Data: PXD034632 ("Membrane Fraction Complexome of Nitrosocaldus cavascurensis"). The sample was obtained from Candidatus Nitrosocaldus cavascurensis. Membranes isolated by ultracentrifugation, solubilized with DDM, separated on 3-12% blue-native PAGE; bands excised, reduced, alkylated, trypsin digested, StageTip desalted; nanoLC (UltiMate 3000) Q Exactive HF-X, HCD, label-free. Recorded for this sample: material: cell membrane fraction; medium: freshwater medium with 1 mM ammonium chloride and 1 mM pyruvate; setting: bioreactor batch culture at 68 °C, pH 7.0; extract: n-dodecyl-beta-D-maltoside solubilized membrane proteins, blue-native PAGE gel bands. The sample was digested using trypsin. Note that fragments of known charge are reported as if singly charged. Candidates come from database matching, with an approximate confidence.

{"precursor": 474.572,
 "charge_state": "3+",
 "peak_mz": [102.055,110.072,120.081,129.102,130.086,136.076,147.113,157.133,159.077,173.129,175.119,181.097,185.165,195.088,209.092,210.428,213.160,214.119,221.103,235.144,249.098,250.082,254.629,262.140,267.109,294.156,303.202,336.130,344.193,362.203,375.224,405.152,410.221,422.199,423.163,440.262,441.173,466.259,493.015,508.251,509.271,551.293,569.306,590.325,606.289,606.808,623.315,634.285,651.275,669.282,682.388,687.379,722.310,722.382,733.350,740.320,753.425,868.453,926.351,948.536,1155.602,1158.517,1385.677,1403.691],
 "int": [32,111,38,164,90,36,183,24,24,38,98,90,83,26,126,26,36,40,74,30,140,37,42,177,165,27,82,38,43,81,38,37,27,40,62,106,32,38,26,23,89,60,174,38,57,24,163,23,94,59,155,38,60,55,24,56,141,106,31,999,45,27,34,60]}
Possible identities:
1) EHSSIDALEHGVK: 99%
Mods: none; Monoisotopic mass: 1420.6947 Da; Measured neutral mass: 1420.694 Da
Peak annotations:
102.055: a1
110.072: immonium H
129.102: y1-H2O
130.086: y1-NH3
147.113: y1
249.098: b2-H2O
267.109: b2
294.156: internal-HGV
303.202: y3
336.130: b3-H2O
423.163: b4-H2O
440.262: y4
441.173: b4
551.293: y5-H2O
569.306: y5
651.275: b6-H2O
669.282: b6
682.388: y6
722.310: b7-H2O
740.320: b7
753.425: y7
868.453: y8
1155.602: y11
1158.517: b11-H2O